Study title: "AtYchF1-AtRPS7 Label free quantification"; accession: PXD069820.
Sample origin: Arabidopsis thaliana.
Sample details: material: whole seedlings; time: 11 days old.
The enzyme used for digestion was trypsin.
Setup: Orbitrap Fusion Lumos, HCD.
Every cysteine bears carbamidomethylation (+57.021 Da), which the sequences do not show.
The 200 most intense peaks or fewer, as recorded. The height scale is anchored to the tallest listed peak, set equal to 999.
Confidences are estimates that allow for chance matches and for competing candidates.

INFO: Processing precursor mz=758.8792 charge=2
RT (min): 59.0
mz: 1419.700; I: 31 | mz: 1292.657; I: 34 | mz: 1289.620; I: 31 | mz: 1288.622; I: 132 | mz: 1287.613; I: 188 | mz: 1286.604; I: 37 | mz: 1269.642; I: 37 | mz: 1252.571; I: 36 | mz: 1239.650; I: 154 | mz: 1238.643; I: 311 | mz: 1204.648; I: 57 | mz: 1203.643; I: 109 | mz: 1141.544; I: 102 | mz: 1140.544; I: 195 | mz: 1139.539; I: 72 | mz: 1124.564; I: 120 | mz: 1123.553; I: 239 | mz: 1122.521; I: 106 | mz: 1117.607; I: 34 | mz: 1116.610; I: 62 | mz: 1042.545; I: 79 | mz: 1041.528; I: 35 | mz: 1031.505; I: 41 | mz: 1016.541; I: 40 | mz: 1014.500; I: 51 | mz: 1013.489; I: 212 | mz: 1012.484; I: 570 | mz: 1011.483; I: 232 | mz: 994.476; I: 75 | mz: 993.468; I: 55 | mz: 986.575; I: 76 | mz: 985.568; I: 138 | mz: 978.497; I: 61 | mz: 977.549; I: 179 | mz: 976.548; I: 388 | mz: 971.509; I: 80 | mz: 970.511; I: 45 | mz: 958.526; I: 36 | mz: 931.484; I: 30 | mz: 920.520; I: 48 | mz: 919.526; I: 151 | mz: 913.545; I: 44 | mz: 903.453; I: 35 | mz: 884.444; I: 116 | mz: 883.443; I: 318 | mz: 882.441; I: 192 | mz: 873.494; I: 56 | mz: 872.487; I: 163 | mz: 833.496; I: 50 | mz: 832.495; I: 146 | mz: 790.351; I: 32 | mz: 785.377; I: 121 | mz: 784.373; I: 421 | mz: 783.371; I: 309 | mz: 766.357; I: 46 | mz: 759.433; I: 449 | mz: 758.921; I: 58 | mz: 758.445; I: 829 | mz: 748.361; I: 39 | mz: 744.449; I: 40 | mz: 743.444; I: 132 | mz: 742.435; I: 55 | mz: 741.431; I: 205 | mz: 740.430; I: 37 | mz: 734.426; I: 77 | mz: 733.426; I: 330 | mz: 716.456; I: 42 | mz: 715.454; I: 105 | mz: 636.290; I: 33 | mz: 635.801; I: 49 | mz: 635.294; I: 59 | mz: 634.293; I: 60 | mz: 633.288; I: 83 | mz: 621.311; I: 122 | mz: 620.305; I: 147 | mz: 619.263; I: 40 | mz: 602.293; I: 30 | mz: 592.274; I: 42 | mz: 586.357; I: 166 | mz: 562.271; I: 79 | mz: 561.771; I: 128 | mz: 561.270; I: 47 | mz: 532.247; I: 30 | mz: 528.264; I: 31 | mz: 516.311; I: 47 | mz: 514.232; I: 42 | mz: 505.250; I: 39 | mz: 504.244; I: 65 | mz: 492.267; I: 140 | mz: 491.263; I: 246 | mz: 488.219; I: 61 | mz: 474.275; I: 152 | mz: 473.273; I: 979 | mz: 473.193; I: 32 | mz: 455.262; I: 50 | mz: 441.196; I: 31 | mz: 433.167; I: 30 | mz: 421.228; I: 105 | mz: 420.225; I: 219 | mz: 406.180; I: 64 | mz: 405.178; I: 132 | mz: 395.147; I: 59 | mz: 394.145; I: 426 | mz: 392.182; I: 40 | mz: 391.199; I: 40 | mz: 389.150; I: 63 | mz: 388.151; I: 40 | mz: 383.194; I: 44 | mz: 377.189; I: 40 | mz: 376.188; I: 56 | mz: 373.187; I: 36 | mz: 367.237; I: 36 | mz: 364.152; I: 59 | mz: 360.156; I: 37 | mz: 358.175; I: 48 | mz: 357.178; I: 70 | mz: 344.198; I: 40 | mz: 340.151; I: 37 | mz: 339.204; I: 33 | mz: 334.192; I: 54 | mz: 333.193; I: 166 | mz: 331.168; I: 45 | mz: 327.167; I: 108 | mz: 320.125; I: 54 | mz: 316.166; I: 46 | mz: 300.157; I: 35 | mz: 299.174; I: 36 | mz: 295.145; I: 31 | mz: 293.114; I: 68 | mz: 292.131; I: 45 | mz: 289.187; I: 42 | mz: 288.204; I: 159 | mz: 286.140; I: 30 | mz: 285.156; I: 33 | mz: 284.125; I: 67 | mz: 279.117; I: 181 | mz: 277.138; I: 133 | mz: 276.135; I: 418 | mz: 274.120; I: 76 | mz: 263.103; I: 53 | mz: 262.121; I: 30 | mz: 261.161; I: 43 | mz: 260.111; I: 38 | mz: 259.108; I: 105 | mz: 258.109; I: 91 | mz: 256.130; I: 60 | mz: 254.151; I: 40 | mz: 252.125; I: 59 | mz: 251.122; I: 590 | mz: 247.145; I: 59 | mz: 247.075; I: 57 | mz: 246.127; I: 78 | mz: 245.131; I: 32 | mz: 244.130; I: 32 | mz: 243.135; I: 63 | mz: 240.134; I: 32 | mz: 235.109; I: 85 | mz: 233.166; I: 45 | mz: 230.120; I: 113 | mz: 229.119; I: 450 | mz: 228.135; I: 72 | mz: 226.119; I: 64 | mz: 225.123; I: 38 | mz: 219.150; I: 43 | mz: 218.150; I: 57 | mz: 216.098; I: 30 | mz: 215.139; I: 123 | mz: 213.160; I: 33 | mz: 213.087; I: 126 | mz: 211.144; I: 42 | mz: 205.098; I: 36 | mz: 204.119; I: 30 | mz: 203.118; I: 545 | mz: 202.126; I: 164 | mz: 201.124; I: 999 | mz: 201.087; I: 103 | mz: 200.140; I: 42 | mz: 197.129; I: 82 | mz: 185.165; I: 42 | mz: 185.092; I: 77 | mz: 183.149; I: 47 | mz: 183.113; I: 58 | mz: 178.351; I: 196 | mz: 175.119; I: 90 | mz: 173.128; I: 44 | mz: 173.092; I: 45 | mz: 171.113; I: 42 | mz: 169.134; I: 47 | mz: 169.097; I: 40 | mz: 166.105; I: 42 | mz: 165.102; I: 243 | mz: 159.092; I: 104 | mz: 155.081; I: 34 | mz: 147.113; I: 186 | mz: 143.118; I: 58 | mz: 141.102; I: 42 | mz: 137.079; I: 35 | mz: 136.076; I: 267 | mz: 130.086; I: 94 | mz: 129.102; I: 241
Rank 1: FMDFGSVFLPSAAK (0.99)
Mods: none | Molecular formula: C72H105N15O19S | Explained intensity: 30% | Backbone bonds with an ion: 11 of 13 | Measured neutral mass: 1515.744 Da | Order not shown by the fragments: F1-M2, P10-S11
Fragment matches:
y1-H2O	129.10
y1-NH3	130.09
y1	147.11
y2-H2O	200.14
y2-NH3	201.12
y2-NH3+i	202.13
y2	218.15
int(GSV-H2O)	226.12
int(GSV)	244.13
a2	251.12
a2+i	252.13
int(PSA)	256.13
int(FGS-H2O)	274.12
b2	279.12
y3	289.19
int(FGS)	292.13
int(DFG)	320.13
int(PSAA)	327.17
int(FGSV)	391.20
b3	394.15
b3+i	395.15
y5-H2O	455.26
y5	473.27
y5+i	474.28
y6	586.36
y7	733.43
y7+i	734.43
y8	832.50
y8+i	833.50
y9	919.53
y10	976.55
y10+i	977.55
y12	1238.64
y12+i	1239.65
Probable second peptide in the scan: DIFQEVYEASWK [z=2] - b2 229.12, y2 333.19, b3 376.19, y3 420.23, y4 491.26, b4 504.24, y5 620.31, b5 633.29, y6 783.37, y7 882.44, y8 1011.48, y9 1139.54, y10 1286.60